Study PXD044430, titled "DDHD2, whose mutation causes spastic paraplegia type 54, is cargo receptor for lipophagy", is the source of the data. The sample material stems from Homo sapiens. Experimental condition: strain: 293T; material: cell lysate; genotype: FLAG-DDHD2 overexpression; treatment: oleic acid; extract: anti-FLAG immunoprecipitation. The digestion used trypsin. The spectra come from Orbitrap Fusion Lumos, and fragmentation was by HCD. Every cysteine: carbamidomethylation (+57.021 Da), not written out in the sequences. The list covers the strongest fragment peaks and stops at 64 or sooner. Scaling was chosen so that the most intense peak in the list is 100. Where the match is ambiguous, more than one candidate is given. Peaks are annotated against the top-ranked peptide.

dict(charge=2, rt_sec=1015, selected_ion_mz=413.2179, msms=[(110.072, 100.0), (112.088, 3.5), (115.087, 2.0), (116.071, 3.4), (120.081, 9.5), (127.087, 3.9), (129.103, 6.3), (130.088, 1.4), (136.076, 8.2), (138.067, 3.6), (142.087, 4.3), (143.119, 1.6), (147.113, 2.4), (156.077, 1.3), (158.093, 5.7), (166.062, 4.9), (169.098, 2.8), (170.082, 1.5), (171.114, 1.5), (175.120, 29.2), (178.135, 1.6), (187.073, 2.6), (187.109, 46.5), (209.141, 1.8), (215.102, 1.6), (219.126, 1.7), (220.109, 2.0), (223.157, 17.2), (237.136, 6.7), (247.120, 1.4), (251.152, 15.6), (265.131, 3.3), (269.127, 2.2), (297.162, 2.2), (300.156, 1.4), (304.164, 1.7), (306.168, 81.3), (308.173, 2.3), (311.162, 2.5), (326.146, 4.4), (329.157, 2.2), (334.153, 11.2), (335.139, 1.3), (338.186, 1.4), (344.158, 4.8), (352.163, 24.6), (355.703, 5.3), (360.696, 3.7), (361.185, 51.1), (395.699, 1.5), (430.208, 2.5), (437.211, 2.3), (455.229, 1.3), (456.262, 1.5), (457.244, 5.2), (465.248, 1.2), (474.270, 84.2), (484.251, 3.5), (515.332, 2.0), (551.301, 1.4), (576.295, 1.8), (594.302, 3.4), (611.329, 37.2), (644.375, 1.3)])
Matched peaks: 110.07: H immonium; 112.09: R-NH3 immonium; 143.12: LG-CO internal; 158.09: y1-NH3; 171.11: LG internal; 175.12: y1; 187.07: GE internal; 187.11: a2; 209.14: VH-CO internal; 215.10: b2; 223.16: HL-CO internal; 237.14: VH internal; 251.15: HL internal; 297.16: y5-H2O^2; 300.16: LGE internal; 304.16: y2; 306.17: y5^2; 308.17: HLG internal; 334.15: b3-H2O; 344.16: y3-NH3; 352.16: b3; 355.70: y6^2; 361.19: y3; 456.26: y4-H2O; 457.24: y4-NH3; 465.25: b4; 474.27: y4; 594.30: y5-NH3; 611.33: y5
First choice: DVHLGER
Estimated confidence: high, 99%
Mods: none; Error: +8.7 ppm; Matched intensity: 85%; Backbone bonds with an ion: 6 of 6; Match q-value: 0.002; Neutral mass: 824.421 Da